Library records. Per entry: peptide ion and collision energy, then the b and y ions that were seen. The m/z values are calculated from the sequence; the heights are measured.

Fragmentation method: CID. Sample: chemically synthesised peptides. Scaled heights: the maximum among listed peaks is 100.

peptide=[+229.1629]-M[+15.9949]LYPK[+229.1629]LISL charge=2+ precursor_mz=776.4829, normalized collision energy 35
(377.2056 11) b1
(490.2897 10) b2
(554.3354 10) b5++
(588.3837 2) y8++
(610.8775 39) b6++
(653.3530 44) b3
(667.4196 100) b7++
(710.9355 40) b8++
(750.4058 1) b4
(802.5599 3) y5
(899.6127 82) y6
(1062.6760 32) y7
(1175.7601 26) y8
(1333.8318 7) b7

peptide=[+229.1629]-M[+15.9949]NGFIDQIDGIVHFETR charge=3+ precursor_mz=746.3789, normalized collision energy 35
(276.1666 42) y2
(345.1719 32) y5++
(377.2056 11) b1
(394.7061 21) y6++
(405.2092 21) y3
(451.2481 11) y7++
(479.7589 95) y8++
(491.2485 5) b2
(537.2723 21) y9++
(548.2700 11) b3
(552.2776 63) y4
(593.8144 16) y10++
(657.8437 21) y11++
(689.3365 100) y5
(695.3384 63) b4
(715.3572 26) y12++
(788.4050 84) y6
(808.4225 58) b5
(843.4296 37) b13++
(845.4334 5) y14++
(873.9441 11) y15++
(901.4890 11) y7
(916.9637 11) b14++
(923.4494 37) b6
(930.9656 5) y16++
(958.5105 42) y8
(981.4850 95) b15++
(1032.0089 11) b16++
(1051.5081 42) b7
(1073.5375 79) y9
(1164.5920 11) b8
(1186.6215 11) y10
(1279.6190 32) b9
(1336.6405 21) b10
(1449.7245 5) b11
(1548.7930 11) b12

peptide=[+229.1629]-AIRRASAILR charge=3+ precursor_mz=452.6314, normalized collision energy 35
(175.1190 28) y1
(285.6999 6) b3++
(288.2030 3) y2
(301.2073 5) b1
(363.7504 20) b4++
(393.7509 49) y7++
(399.2690 3) b5++
(401.2871 12) y3
(414.2914 12) b2
(442.7850 22) b6++
(472.3242 8) y4
(478.3036 10) b7++
(528.3434 15) y9++
(534.8456 30) b8++
(559.3562 13) y5
(570.3925 25) b3
(591.3876 100) b9++
(630.3933 24) y6
(786.4944 2) y7

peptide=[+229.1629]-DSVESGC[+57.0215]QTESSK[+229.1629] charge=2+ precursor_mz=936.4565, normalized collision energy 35
(345.1971 43) b1
(376.2757 34) y1
(432.2292 28) b2
(463.3078 32) y2
(531.2976 43) b3
(550.3398 74) y3
(563.2740 11) y8++
(660.3402 89) b4
(671.3113 2) y10++
(679.3824 34) y4
(720.8455 6) y11++
(747.3722 51) b5
(780.4301 34) y5
(804.3937 28) b6
(908.4886 51) y6
(964.4243 17) b7
(1068.5193 21) y7
(1092.4829 38) b8
(1125.5408 55) y8
(1193.5306 19) b9
(1212.5728 100) y9
(1322.5731 60) b10
(1341.6154 57) y10
(1409.6052 6) b11
(1440.6838 26) y11
(1496.6372 13) b12
(1527.7158 47) y12

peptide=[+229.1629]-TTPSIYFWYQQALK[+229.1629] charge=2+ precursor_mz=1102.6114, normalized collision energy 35
(331.2179 4) b1
(376.2757 79) y1
(432.2656 23) b2
(489.3598 19) y2
(560.3969 100) y3
(616.3503 41) b4
(656.8662 7) y8++
(688.4555 11) y4
(729.4344 31) b5
(738.3979 3) y9++
(794.9399 2) y10++
(816.5141 32) y5
(838.4559 2) y11++
(886.9823 7) y12++
(892.4977 40) b6
(937.5061 16) y13++
(979.5774 49) y6
(1039.5662 50) b7
(1165.6567 49) y7
(1225.6455 23) b8
(1312.7251 32) y8
(1388.7089 13) b9
(1475.7885 48) y9
(1516.7673 13) b10
(1588.8726 7) y10
(1644.8259 11) b11
(1675.9045 3) y11
(1715.8630 11) b12
(1772.9573 41) y12
(1828.9471 25) b13
(1874.0050 8) y13

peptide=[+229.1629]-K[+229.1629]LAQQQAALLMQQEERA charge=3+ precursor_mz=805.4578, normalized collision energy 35
(246.1561 2) y2
(294.2177 2) b1++
(350.7597 3) b2++
(375.1987 5) y3
(386.2783 8) b3++
(450.3076 11) b4++
(504.2412 4) y4
(514.3369 20) b5++
(559.2872 1) y9++
(578.3661 58) b6++
(587.4281 5) b1
(613.8847 66) b7++
(630.3243 1) y11++
(632.2998 9) y5
(649.4033 100) b8++
(700.5121 4) b2
(705.9453 81) b9++
(760.3584 18) y6
(762.4873 41) b10++
(771.5493 7) b3
(828.0076 8) b11++
(891.3989 39) y7
(892.0369 24) b12++
(899.6078 8) b4
(956.0662 5) b13++
(1004.4830 31) y8
(1020.5875 9) b14++
(1027.6664 5) b5
(1085.1088 4) b15++
(1117.5670 20) y9
(1155.7250 2) b6
(1188.6041 18) y10
(1226.7621 2) b7
(1259.6412 12) y11
(1297.7992 2) b8
(1387.6998 4) y12
(1410.8833 2) b9
(1515.7584 2) y13

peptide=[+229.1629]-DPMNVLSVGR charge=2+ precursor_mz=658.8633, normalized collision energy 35
(232.1404 1) y2
(331.2088 1) y3
(345.1971 71) b1
(418.2408 4) y4
(442.2499 2) b2
(486.7684 1) y9++
(531.3250 6) y5
(573.2904 4) b3
(630.3933 4) y6
(687.3333 11) b4
(744.4363 4) y7
(786.4017 13) b5
(875.4767 2) y8
(899.4858 10) b6
(972.5295 100) y9
(986.5178 6) b7
(1085.5863 2) b8
(1142.6077 6) b9

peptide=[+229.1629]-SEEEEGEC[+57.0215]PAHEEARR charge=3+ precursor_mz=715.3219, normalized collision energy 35
(266.1535 1) y4++
(317.2022 5) b1
(330.6748 1) y5++
(399.2043 6) y6++
(402.2572 11) y3
(434.7228 7) y7++
(446.2448 13) b2
(483.2492 24) y8++
(531.2997 12) y4
(563.2645 88) y9++
(575.2874 24) b3
(627.7858 4) y10++
(656.2966 100) y11++
(660.3423 14) y5
(704.3300 44) b4
(720.8179 5) y12++
(742.8117 16) b11++
(785.3392 24) y13++
(797.4012 5) y6
(807.3330 33) b12++
(833.3726 53) b5
(849.8605 20) y14++
(868.4384 2) y7
(871.8543 42) b13++
(890.3940 18) b6
(907.3729 10) b14++
(914.3818 8) y15++
(965.4911 10) y8
(985.4234 63) b15++
(1019.4366 64) b7
(1125.5219 1) y9
(1179.4673 21) b8
(1347.5573 11) b10
(1813.7384 1) b14

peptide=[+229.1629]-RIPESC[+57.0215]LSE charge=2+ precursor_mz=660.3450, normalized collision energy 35
(235.0925 11) y2
(348.1765 4) y3
(363.2290 27) b4++
(386.2713 28) b1
(406.7450 9) b5++
(486.7603 95) b6++
(499.3554 20) b2
(508.2072 3) y4
(543.3024 83) b7++
(586.8184 83) b8++
(596.4081 100) b3
(724.2818 2) y6
(725.4507 24) b4
(812.4828 8) b5
(821.3345 28) y7
(934.4186 9) y8
(972.5134 13) b6
(1085.5975 19) b7
(1172.6295 4) b8